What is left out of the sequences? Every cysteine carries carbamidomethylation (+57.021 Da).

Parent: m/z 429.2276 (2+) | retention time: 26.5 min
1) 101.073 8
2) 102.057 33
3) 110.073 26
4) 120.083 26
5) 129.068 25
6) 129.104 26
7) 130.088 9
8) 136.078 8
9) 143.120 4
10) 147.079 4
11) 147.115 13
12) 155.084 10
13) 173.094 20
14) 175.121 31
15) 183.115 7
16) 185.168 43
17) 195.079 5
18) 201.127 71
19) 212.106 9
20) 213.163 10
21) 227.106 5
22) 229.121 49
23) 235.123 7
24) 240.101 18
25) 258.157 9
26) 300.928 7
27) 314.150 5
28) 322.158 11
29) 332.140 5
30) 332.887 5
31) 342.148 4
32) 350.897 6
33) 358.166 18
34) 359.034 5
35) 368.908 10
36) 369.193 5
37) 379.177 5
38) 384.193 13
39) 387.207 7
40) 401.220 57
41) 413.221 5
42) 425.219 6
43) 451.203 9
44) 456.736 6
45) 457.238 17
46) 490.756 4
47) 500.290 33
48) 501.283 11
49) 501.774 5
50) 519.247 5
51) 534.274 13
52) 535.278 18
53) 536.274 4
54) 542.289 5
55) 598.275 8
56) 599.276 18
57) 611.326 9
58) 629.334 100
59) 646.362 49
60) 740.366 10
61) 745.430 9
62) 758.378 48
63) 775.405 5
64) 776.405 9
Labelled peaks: {"E immonium": 102.057, "y1": 175.121, "a2": 201.127, "PE internal": 227.106, "b2": 229.121, "b3": 358.166, "y3-NH3": 384.193, "y3": 401.220, "b4": 457.238, "y4": 500.290, "b5-H2O": 536.274, "y5-H2O": 611.326, "y5": 629.334, "y6-H2O": 740.366, "y6": 758.378}
Proposed peptide: VEEVPER
Estimated probability: 0.99
Modified residues: none | Mass error: +13.5 ppm | Share of listed intensity explained: 48% | Cleavages seen: 5 of 6 | Order not shown by the fragments: P5-E6

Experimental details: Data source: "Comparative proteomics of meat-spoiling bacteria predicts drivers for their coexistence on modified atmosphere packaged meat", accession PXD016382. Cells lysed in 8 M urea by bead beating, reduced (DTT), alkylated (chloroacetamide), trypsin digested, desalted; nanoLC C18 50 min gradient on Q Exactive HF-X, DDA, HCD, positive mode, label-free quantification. Experimental condition: material: bacterial cells; medium: meat simulation medium; time: exponential growth phase. Peptides were produced with trypsin as the protease. Mass spectrometer Q Exactive HF-X, fragmentation HCD.